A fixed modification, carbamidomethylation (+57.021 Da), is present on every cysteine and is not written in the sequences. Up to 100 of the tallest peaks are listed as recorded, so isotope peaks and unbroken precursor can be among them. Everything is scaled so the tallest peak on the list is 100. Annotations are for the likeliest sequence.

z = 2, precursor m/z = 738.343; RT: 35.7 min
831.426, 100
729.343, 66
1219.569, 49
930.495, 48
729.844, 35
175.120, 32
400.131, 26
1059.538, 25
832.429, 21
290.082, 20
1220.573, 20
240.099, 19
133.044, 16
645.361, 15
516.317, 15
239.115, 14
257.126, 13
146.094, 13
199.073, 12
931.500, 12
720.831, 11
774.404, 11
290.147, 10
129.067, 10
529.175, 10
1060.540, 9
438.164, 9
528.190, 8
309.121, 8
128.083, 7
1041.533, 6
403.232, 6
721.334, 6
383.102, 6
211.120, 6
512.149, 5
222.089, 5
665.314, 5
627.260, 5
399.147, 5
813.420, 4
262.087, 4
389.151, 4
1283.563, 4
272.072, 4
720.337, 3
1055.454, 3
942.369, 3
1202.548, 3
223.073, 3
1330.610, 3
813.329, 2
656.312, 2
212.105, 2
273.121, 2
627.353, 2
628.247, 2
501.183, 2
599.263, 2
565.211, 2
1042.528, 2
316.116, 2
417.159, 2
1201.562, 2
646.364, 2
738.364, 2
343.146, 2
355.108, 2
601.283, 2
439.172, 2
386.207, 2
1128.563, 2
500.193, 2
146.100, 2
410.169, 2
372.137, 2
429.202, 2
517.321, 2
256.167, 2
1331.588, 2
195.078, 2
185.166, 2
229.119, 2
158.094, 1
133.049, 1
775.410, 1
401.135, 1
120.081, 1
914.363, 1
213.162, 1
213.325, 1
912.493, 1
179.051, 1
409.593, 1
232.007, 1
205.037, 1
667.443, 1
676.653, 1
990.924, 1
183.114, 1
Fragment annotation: 175.120 is y(1) +R, 290.147 is y(2) +D, 403.232 is y(3) +I, 516.317 is y(4) +L, 645.361 is y(5) +E, 774.404 is y(6) +E, 831.426 is y(7) +G, 930.495 is y(8) +V, 1059.538 is y(9) +E, 1219.569 is y(10) +C, 257.126 is b(2) +QQ, 417.159 is b(3) +C, 158.094 is y(1)-NH3, 273.121 is y(2)-NH3, 386.207 is y(3)-NH3, 627.353 is y(5)-H2O, 813.420 is y(7)-H2O, 1041.533 is y(9)-H2O, 1201.562 is y(10)-H2O, 1202.548 is y(10)-NH3, 601.283 is y(10)-H2O^2, 1330.610 is y(11)-NH3, 665.314 is y(11)-H2O^2, 239.115 is b(2)-H2O, 240.099 is b(2)-NH3, 399.147 is b(3)-H2O, 400.131 is b(3)-NH3, 528.190 is b(4)-H2O, 529.175 is b(4)-NH3, 627.260 is b(5)-H2O, 628.247 is b(5)-NH3, 813.329 is b(7)-H2O, 942.369 is b(8)-H2O, 1055.454 is b(9)-H2O, 1283.563 is b(11)-H2O, 729.343 is precursor-H2O^2, 229.119 is int EV, 262.087 is int CE-CO, 272.072 is int CE-H2O, 290.082 is int CE, 316.116 is int GEE, 389.151 is int CEV, 429.202 is int GEEL, 133.044 is immonium C(cam), 401.135 is b(3)-NH3 isotope, 517.321 is y(4) isotope, 646.364 is y(5) isotope, 729.844 is precursor-H2O^2 isotope, 775.410 is y(6) isotope, 832.429 is y(7) isotope, 931.500 is y(8) isotope, 1042.528 is y(9)-H2O isotope, 1060.540 is y(9) isotope, 1220.573 is y(10) isotope
Ranked matches:
1. QQCEVGEELIDR | near certain, 99%
Mods: only the fixed ones
Calculated monoisotopic mass: 1474.6722 Da
Explained intensity: 81%
Bonds covered: 10 of 11
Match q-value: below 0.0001

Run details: Proteins were proteolysed with trypsin. Mass spectrometer: Orbitrap Exploris 480. Fragmentation method: HCD.